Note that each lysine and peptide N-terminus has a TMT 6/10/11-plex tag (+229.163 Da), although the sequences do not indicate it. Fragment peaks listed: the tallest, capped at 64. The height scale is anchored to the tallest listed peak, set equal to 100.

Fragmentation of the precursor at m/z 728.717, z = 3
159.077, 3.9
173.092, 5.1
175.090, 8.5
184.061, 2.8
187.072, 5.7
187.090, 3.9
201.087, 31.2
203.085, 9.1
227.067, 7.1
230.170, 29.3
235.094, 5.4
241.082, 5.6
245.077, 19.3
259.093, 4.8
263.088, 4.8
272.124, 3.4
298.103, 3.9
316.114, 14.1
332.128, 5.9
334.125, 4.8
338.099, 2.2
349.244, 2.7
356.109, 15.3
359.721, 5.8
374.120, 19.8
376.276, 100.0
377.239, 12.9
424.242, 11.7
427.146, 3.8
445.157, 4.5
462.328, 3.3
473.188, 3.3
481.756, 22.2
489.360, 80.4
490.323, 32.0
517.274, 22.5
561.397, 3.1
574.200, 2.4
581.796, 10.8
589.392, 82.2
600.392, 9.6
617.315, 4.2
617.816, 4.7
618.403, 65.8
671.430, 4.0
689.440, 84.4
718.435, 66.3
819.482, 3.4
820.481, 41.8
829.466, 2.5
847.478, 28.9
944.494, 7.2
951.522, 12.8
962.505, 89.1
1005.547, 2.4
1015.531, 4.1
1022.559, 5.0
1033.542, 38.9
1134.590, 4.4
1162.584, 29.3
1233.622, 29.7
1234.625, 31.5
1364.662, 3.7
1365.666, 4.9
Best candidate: FLVEEDAEAMMAELK [very strong, 99%]
Bond coverage: 14 of 14 | Species: Drosophila melanogaster | Measured neutral mass: 2183.129 Da
Peak identities: 159.077 internal-DA-CO, 173.092 internal-AE-CO, 175.090 internal-AM-CO, 187.072 internal-DA, 201.087 internal-AE, 203.085 internal-AM, 227.067 internal-ED-H2O, 230.170 tag ion, 235.094 internal-MM-CO, 241.082 internal-EE-H2O, 245.077 internal-ED, 259.093 internal-EE, 263.088 internal-MM, 272.124 internal-AEA, 298.103 internal-EDA-H2O, 316.114 internal-EDA, 332.128 internal-EAM, 334.125 internal-AMM, 349.244 a1, 356.109 internal-EED-H2O, 374.120 internal-EED, 376.276 y1, 377.239 b1, 445.157 internal-EEDA, 462.328 a2, 473.188 internal-VEED, 489.360 y2, 490.323 b2, 561.397 a3, 589.392 b3, 600.392 y3-H2O, 618.403 y3, 671.430 y4-H2O, 689.440 y4, 718.435 b4, 819.482 a5, 820.481 y5, 829.466 b5-H2O, 847.478 b5, 944.494 b6-H2O, 951.522 y6, 962.505 b6, 1005.547 a7, 1015.531 b7-H2O, 1022.559 y7, 1033.542 b7, 1134.590 a8, 1162.584 b8, 1233.622 b9, 1234.625 b9+i, 1364.662 b10, 1365.666 b10+i

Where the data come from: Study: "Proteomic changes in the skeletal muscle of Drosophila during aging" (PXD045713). Organism: Drosophila melanogaster. Recorded for this sample: run type: fraction series; strain: w1118; material: thorax (skeletal muscle), male; mixed conditions: age 1 week and 8 weeks; fraction: 15. Protein cleavage by trypsin. MS/MS on Orbitrap Fusion, fragmentation by HCD.